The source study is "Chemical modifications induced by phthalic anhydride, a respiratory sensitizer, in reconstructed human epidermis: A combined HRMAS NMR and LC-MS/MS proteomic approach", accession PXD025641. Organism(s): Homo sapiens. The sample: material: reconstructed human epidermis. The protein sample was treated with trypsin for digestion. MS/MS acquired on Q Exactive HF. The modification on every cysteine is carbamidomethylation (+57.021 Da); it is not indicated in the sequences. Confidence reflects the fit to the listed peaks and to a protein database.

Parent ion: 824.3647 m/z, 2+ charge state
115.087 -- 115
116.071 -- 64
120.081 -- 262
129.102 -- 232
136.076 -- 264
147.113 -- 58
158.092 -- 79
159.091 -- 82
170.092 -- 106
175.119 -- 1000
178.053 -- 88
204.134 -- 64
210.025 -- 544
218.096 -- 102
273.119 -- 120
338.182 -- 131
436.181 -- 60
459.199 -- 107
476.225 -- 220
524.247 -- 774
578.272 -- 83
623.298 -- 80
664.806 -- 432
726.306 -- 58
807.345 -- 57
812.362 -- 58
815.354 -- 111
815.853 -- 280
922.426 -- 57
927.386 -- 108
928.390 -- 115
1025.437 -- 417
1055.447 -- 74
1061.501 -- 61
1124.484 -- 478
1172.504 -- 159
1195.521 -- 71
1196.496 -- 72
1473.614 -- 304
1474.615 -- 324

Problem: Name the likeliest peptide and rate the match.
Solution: FGDRFPAMSDAYDR (0.99)

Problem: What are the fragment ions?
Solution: 120.081 imm. F, 136.076 imm. Y, 158.092 y1-NH3, 175.119 y1, 273.119 y2-NH3, 436.181 y3-NH3, 459.199 b4-NH3, 476.225 b4, 524.247 y4, 623.298 b5, 664.806 y11(2+), 726.306 y6, 815.354 prec-H2O(2+), 815.853 prec-NH3(2+), 922.426 b8, 928.390 y8, 1025.437 y9, 1124.484 b10, 1172.504 y10, 1195.521 b11, 1473.614 b13, 1474.615 b13 M+1